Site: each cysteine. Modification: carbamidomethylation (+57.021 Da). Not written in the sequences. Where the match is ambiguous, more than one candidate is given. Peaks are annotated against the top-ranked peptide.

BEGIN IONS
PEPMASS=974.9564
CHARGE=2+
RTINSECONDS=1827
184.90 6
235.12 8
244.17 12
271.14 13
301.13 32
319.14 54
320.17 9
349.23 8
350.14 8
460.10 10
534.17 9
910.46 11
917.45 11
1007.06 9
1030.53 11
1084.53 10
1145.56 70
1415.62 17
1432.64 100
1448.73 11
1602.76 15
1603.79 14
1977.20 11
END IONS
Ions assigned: {"319.14": "y2", "320.17": "b2", "917.45": "b8", "1030.53": "b9", "1145.56": "b10", "1432.64": "b13", "301.13": "y2-H2O", "1415.62": "b13-NH3"}
Interpretation: RYPEVNASIDGDDVVYH
Reliability: fairly confident, 90%
Alternatives: none
Molecular formula: C85H125N23O30 | Mass error: +1.0 ppm | Explained intensity: 66% | Precursor neutral mass: 1947.898 Da | Cleavage: one end was not made by the enzyme

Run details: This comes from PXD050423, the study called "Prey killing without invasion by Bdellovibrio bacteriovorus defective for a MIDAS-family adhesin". The sample: organism: Escherichia coli prey with Bdellovibrio bacteriovorus predator; strain: B. bacteriovorus HD100 Δbd0875 on E. coli S17-1; material: empty bdelloplasts enriched by Percoll gradient; genotype: predator deletion of bd0875 (MIDAS adhesin). The digestion used trypsin. Fragment spectra were generated by HCD and measured on Q Exactive.